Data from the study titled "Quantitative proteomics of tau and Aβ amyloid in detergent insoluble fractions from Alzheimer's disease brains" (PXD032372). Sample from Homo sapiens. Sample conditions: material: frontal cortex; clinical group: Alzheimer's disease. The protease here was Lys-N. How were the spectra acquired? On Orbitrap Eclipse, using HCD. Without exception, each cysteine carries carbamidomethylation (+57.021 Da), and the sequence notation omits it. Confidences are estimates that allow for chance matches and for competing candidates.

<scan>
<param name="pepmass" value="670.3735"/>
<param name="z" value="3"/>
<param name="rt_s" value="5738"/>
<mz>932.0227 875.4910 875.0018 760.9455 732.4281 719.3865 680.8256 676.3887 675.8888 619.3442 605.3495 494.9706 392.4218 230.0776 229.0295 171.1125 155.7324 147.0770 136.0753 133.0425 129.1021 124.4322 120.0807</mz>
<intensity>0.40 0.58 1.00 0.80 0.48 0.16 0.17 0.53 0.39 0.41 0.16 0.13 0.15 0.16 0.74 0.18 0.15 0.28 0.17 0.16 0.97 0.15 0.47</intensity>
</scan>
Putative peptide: KSAPDQEVRILLLGLDNAG
P(correct): 90%
Modifications: none
Error: +1.7 ppm
Backbone bonds with an ion: 6 of 18
Protein: ADP-ribosylation factor-like protein 3 (ARL3, P36405)
Position in protein: 11-29
Taxon: Homo sapiens
Ions assigned: 147.0770 [y2+], 171.1125 [int. LG], 230.0776 [int. DN], 619.3442 [b11++], 675.8888 [b12++], 676.3887 [b12++ isotope], 732.4281 [b13++], 760.9455 [b14++], 875.0018 [b16++], 932.0227 [b17++]